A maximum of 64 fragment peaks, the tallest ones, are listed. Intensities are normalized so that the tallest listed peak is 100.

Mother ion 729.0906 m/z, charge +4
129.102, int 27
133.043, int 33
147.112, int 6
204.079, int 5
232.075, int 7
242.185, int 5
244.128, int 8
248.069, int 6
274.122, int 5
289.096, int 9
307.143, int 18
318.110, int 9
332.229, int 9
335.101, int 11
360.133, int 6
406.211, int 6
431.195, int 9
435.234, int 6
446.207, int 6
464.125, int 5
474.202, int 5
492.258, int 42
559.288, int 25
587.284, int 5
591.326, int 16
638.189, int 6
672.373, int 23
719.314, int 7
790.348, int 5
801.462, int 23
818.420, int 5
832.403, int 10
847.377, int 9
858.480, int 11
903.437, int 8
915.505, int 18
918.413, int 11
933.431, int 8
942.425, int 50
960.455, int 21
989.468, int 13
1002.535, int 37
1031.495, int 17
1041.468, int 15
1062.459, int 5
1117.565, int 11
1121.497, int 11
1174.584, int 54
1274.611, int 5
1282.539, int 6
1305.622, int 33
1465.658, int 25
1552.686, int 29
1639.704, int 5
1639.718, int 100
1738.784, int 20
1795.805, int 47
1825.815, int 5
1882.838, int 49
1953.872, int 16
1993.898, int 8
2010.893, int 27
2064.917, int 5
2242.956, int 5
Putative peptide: IKDAMIC[Carbamidomethyl]AGASGVSSC[Carbamidomethyl]MGDSGGPLVC[Carbamidomethyl]K[Carbamidomethyl]K
Probability: 90%
Modifications: carbamidomethylation on C7, carbamidomethylation on C16, carbamidomethylation on C26 and carbamidomethylation on K27; Monoisotopic mass: 2912.3323 Da; Bonds covered: 23 of 27; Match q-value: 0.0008; Residues whose order the peaks leave open: I1-K2, D3-M5, P23-L24
Assigned peaks: 1639.718: y15 | 1174.584: y11 | 1882.838: y18 | 1795.805: y17 | 492.258: y3 | 1002.535: y9 | 1305.622: y12 | 133.043: C(cam) immonium | 1552.686: y14 | 2010.893: y20 | 129.102: y1-18 | 559.288: b5 | 1465.658: y13 | 672.373: b6 | 801.462: y6 | 960.455: b9 | 1738.784: y16 | 915.505: y8 | 1031.495: b10 | 1953.872: y19 | 591.326: y4 | 1041.468: y21^2+ | 335.101: internal SSC[Carbamidomethyl] | 1117.565: y10 | 858.480: y7 | 832.403: b7 | 318.110: internal DAM | 289.096: internal C[Carbamidomethyl]AG | 332.229: y2 | 431.195: internal DAMI | 903.437: b8 | 244.128: internal KD | 232.075: internal C[Carbamidomethyl]A | 147.112: y1 | 446.207: internal KDAM | 248.069: internal SC[Carbamidomethyl] | 360.133: internal C[Carbamidomethyl]AGA | 464.125: internal C[Carbamidomethyl]MGD | 204.079: internal C[Carbamidomethyl]A-28 | 242.185: b2 | 1274.611: b13 | 274.122: internal IC[Carbamidomethyl] | 2064.917: y21-17

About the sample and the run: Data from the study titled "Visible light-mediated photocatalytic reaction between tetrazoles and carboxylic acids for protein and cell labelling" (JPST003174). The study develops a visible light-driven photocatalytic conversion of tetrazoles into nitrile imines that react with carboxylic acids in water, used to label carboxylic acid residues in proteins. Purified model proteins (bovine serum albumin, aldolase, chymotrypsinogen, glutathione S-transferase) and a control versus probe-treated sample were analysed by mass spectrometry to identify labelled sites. enzyme=trypsin. Fragmentation by HCD.